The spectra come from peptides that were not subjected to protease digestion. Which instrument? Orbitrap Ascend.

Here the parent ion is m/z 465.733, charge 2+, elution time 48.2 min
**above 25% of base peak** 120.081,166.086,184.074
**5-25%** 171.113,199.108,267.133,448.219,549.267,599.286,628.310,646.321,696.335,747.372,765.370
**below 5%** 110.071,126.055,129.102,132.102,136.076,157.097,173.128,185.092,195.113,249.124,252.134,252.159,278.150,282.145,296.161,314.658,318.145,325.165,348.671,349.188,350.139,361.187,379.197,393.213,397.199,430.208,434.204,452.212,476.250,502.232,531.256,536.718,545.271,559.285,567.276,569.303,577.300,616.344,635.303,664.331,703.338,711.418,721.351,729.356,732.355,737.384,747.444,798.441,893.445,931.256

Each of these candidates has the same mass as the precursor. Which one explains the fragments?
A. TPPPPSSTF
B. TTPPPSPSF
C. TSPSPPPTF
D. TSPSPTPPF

A = TPPPPSSTF.

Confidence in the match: almost certain, 99%
Assignments: {"F immonium": 120.08, "y1": 166.09, "a2": 171.11, "b2": 199.11, "y2-H2O": 249.12, "y2": 267.13, "b3-H2O": 278.15, "internal PPS": 282.15, "b3": 296.16, "internal PPPS": 379.20, "b4": 393.21, "internal PPPPS": 476.25, "b6-H2O": 559.29, "internal PPPSST": 567.28, "b6": 577.30, "y6": 635.30, "b7-H2O": 646.32, "b7": 664.33, "y7": 732.36, "b8-H2O": 747.37}